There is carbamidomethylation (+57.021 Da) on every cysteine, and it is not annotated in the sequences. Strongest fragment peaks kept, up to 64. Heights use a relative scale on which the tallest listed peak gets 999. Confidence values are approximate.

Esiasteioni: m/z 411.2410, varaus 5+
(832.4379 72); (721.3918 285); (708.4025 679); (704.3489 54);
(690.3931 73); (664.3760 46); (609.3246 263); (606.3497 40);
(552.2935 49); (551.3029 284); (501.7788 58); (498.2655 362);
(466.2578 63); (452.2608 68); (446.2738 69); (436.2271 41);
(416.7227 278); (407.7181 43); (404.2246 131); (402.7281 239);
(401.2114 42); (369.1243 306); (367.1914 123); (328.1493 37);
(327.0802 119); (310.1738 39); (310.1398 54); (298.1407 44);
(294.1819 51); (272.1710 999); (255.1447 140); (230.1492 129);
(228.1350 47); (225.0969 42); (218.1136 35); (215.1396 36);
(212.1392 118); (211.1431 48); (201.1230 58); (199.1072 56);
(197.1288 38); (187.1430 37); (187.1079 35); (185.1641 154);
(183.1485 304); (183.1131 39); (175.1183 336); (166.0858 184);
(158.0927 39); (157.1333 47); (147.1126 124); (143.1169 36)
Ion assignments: 175.1183: y1 +R | 272.1710: y2 +P | 401.2114: y3 +E | 498.2655: y4 +P | 708.4025: y6 +PI | 452.2608: b4 | 367.1914: b7++ +HSG | 832.4379: b8 +V | 416.7227: b8++ | 466.2578: b9++ +V | 501.7788: b10++ +A | 158.0927: y1-NH3 | 255.1447: y2-NH3 | 690.3931: y6-H2O | 211.1431: b2-NH3 | 407.7181: b8-H2O++ | 664.3760: b13-NH3++ | 187.1079: int VS | 187.1430: int LT-CO | 197.1288: int LT-H2O | 212.1392: int TK-H2O | 215.1396: int LT | 225.0969: int SH | 230.1492: int TK
Best match: KVSHHSGVVALTKPIPEPR
How sure: 0.99
Not ruled out: nothing close
Chemical formula: C92H154N28O25 | Monoisotopic mass: 2051.1640 Da | Precursor error: +2.2 ppm | Matched intensity: 55% | Neutral mass: 2051.169 Da

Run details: Proteins were proteolysed with trypsin. Instrument | Q Exactive Plus.